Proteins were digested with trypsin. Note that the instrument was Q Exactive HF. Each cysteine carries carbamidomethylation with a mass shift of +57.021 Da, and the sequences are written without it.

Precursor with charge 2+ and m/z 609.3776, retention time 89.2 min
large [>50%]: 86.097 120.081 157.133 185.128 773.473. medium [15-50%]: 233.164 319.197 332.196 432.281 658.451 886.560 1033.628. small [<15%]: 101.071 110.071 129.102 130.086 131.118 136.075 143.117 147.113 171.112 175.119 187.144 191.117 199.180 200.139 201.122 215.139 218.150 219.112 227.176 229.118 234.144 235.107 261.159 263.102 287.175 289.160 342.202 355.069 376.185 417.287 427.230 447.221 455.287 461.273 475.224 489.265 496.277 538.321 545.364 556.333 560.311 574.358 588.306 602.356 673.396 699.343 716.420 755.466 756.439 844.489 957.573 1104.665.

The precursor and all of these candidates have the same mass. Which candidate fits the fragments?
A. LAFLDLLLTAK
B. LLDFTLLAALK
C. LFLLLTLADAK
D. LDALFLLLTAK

A: LAFLDLLLTAK.

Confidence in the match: confident, 99%
Interpreted peaks:
86.10 imm L/I
120.08 imm F
129.10 y1-H2O
130.09 y1-NH3
147.11 y1
157.13 a2
185.13 b2
187.14 int LT-CO
191.12 int AF-CO
199.18 int LL-CO
200.14 y2-H2O
201.12 y2-NH3
215.14 int LT
218.15 y2
219.11 int AF
227.18 int LL
229.12 int LD
233.16 int FL-CO
261.16 int FL
319.20 y3
332.20 b3
342.20 int LDL
432.28 y4
455.29 int LDLL
545.36 y5
560.31 b5
658.45 y6
673.40 b6
755.47 y7-H2O
773.47 y7
886.56 y8
1033.63 y9
1104.67 y10
Likely interfering peptide: DFIAGGVAAAISK, charge 2, m/z 610.34; its peaks: y2 234.14, b2 263.10, b3 376.19, b4 447.22, y10 844.49, y11 957.57